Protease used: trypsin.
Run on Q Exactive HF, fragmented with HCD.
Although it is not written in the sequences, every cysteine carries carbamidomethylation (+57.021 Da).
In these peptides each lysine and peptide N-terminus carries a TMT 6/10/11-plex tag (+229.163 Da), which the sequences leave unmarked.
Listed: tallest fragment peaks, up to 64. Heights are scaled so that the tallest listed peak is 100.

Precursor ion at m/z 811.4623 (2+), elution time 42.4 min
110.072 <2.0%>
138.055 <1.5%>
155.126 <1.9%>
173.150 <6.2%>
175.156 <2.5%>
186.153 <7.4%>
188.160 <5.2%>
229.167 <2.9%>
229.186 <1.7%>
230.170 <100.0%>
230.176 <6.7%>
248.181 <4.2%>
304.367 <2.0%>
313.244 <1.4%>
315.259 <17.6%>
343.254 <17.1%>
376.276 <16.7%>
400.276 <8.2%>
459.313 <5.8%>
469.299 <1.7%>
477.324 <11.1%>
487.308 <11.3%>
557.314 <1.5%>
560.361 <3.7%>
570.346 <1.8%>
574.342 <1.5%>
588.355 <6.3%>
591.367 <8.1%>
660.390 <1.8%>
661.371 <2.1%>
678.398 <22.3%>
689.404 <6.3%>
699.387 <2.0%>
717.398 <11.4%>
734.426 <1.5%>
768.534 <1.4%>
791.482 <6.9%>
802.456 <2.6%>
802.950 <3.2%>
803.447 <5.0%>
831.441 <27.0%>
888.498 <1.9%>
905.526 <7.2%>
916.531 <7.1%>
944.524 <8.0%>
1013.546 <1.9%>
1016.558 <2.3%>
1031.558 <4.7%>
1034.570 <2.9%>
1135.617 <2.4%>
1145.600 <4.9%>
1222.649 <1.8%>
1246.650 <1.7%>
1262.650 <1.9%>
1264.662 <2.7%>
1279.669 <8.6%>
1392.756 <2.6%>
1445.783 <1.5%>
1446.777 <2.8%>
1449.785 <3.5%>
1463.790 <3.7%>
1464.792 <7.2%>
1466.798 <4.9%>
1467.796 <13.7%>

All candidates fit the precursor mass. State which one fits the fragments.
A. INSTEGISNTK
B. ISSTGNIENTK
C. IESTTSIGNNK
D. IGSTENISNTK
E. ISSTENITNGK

D = IGSTENISNTK. The b and y ions that match come to 12 for A, 8 for B, 5 for C, 20 for D and 4 for E.

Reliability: high, 99%
Assigned peaks: 376.276: y(1) +K, 477.324: y(2) +T, 591.367: y(3) +N, 678.398: y(4) +S, 791.482: y(5) +I, 905.526: y(6) +N, 1034.570: y(7) +E, 1135.617: y(8) +T, 1222.649: y(9) +S, 1279.669: y(10) +G, 343.254: b(1) +I, 400.276: b(2) +G, 487.308: b(3) +S, 588.355: b(4) +T, 717.398: b(5) +E, 831.441: b(6) +N, 944.524: b(7) +I, 1031.558: b(8) +S, 1145.600: b(9) +N, 1246.650: b(10) +T, 574.342: y(3)-NH3, 660.390: y(4)-H2O, 661.371: y(4)-NH3, 888.498: y(6)-NH3, 1016.558: y(7)-H2O, 1262.650: y(10)-NH3, 469.299: b(3)-H2O, 570.346: b(4)-H2O, 699.387: b(5)-H2O, 1013.546: b(8)-H2O, 315.259: a(1), 459.313: a(3), 560.361: a(4), 689.404: a(5), 803.447: a(6), 916.531: a(7), 802.456: parent-H2O^2+, 802.950: parent-NH3^2+, 230.170: tag ion